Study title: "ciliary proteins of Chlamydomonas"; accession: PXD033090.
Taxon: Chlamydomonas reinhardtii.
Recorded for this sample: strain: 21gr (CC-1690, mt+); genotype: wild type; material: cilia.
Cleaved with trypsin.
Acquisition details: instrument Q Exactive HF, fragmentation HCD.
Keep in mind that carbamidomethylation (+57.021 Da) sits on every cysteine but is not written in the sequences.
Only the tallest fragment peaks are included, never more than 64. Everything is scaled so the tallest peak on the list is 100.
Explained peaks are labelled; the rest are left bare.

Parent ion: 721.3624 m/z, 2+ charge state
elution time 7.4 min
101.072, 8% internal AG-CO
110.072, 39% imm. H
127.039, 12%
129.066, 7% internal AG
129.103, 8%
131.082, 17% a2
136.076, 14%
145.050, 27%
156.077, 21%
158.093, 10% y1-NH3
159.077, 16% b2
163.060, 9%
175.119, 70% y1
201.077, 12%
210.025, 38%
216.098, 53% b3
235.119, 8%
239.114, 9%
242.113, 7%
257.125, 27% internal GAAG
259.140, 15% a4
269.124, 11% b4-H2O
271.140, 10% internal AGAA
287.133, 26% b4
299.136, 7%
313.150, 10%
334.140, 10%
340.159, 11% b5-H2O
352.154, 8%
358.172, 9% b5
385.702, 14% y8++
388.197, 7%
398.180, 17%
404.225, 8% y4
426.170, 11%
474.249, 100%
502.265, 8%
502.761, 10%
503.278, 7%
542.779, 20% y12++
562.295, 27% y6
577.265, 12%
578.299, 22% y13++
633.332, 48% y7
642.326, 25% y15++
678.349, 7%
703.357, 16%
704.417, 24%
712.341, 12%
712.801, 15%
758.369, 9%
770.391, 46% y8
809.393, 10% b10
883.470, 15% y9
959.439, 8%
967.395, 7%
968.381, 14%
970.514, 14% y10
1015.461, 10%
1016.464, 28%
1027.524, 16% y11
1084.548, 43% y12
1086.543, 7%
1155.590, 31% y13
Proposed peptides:
1) SAGAAGGSLHASASAAR	99%
Modifications: none
Monoisotopic mass: 1440.7070 Da
Precursor mass error: +2.3 ppm
Share of listed intensity explained: 56%
Backbone bonds with an ion: 12 of 16
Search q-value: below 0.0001
Source protein: Flagellar associated protein (CHLRE_12g536600v5, A0A2K3D574)
Taxon: Chlamydomonas reinhardtii
Order not shown by the fragments: S1-A2, S12-A13, S14-A16